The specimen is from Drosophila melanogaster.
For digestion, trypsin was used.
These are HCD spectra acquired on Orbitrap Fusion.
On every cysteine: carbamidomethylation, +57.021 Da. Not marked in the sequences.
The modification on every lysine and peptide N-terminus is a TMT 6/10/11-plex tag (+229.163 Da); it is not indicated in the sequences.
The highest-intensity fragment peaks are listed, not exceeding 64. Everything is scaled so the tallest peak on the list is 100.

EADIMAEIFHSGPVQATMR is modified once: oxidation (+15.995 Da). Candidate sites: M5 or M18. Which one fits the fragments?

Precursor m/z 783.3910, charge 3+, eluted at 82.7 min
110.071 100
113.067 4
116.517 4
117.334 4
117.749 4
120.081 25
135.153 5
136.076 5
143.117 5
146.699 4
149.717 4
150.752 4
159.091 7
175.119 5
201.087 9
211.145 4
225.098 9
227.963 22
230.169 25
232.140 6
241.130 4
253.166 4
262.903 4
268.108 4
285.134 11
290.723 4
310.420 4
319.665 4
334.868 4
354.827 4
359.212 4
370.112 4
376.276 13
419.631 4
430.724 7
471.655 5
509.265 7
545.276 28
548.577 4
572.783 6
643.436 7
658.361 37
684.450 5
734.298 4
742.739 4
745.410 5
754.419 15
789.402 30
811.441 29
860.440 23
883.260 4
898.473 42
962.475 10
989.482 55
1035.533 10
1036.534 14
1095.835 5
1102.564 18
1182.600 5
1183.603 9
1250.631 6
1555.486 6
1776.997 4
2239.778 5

Localized to M18: EADIMAEIFHSGPVQATM[Oxidation]R. The modification must be on M18, not on M5, to fit b5 at 789.402, b6 at 860.440 and b7 at 989.482.

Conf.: 99%
Assignments: 110.071 is immonium H, 120.081 is immonium F, 175.119 is y1, 201.087 is int. AE, 225.098 is int. HS, 230.169 is cleaved tag, 285.134 is int. FH, 359.212 is b1, 545.276 is b3, 658.361 is b4, 754.419 is y7-CH4SO, 789.402 is b5, 811.441 is y8-CH4SO, 860.440 is b6, 898.473 is y9-CH4SO, 962.475 is y9, 989.482 is b7, 1035.533 is y10-CH4SO, 1102.564 is b8, 1182.600 is y11-CH4SO